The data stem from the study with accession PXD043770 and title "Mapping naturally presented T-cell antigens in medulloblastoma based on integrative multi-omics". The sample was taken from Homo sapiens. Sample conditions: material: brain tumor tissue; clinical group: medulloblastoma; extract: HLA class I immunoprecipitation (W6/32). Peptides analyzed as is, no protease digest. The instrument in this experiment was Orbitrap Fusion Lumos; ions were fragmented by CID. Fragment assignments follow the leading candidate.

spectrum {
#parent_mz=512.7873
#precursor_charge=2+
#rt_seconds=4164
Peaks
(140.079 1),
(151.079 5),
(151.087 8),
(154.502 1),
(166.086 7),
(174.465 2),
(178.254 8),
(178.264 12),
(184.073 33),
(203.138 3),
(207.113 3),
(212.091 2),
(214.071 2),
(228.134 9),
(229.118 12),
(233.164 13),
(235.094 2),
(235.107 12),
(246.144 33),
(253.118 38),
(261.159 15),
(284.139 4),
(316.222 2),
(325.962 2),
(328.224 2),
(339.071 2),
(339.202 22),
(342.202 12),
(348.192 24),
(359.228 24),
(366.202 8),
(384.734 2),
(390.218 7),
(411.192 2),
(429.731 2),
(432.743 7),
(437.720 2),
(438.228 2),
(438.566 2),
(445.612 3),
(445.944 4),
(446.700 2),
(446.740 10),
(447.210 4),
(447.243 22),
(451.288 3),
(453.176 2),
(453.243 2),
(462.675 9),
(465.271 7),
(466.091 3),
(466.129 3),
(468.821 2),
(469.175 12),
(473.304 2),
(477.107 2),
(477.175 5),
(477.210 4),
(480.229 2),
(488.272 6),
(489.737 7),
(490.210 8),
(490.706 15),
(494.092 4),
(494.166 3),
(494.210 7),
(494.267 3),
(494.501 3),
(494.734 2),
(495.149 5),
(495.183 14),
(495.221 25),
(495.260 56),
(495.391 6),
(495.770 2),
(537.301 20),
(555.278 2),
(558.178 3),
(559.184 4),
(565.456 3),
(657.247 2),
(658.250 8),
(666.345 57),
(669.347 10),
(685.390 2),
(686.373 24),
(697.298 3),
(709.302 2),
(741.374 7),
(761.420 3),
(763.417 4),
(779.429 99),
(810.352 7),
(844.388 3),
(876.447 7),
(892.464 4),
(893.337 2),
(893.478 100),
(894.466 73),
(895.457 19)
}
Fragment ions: 246.144 -> y(2)+ +NL | 359.228 -> y(3)+ +I | 488.272 -> y(4)+ +E | 686.373 -> y(6)+ +PT | 339.202 -> b(3)+ +LPQ | 537.301 -> b(5)+ +PT | 666.345 -> b(6)+ +E | 779.429 -> b(7)+ +I | 893.478 -> b(8)+ +N | 228.134 -> y(2)-H2O+ | 229.118 -> y(2)-NH3+ | 342.202 -> y(3)-NH3+ | 669.347 -> y(6)-NH3+ | 761.420 -> b(7)-H2O+ | 876.447 -> b(8)-NH3+ | 555.278 -> int PTEIN
Best candidate: LPQPTEINL (prob. 99%)
Backbone bonds with an ion: 5 of 8 | Measured neutral mass: 1023.560 Da